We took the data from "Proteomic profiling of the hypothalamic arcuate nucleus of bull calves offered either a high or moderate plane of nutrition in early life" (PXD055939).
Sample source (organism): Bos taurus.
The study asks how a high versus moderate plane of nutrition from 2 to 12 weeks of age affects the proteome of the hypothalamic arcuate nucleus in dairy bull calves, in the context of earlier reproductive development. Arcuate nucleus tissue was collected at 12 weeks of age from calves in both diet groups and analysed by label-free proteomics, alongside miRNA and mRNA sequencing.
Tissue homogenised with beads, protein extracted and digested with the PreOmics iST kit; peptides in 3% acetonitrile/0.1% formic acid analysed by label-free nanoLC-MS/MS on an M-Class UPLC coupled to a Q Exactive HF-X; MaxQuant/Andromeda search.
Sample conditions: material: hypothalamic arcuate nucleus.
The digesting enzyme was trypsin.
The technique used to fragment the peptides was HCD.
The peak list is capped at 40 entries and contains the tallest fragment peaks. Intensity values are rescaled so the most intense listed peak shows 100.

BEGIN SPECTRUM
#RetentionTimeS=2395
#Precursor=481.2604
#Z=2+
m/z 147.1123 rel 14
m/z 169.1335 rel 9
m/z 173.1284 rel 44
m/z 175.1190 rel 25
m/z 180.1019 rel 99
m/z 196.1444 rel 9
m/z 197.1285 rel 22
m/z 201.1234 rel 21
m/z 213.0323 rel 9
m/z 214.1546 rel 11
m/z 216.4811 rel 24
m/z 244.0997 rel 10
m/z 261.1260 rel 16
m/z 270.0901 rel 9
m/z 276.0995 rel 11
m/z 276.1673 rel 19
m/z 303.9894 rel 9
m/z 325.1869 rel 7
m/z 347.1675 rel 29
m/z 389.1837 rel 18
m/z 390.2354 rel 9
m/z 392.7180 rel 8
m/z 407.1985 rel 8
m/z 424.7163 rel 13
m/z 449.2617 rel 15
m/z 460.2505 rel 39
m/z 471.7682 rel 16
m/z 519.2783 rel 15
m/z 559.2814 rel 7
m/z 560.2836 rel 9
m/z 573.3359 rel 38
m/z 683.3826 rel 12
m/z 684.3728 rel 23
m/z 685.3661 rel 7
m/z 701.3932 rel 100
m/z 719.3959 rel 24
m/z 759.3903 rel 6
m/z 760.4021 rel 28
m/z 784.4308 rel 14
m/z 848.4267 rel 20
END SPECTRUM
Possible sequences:
  IM[Oxidation]QLLGDR	99%
Mods: oxidation on M2 | Molecular formula: C40H72N12O13S | Monoisotopic mass: 960.5063 Da | Precursor mass error: -0.0 ppm | Bond coverage: 6 of 7 | Source protein: Amine oxidase [flavin-containing] A (MAOA, P21398) | Residues: 230-237 | Residues the ladder does not order: G6-D7
Identified fragments: y1 (175.1190), y3 (347.1675), y4 (460.2505), y5 (573.3359), y6 (701.3932), y7 (848.4267), y7 2+ (424.7163), b2 (261.1260), b3 (389.1837), y6-H2O (683.3826), y6-NH3 (684.3728), y7-CH4SO (784.4308), y7-CH4SO 2+ (392.7180), b2-CH4SO (197.1285), b3-CH4SO (325.1869), precursor-CH4SO 2+ (449.2617), internal M[Oxidation]Q (276.0995)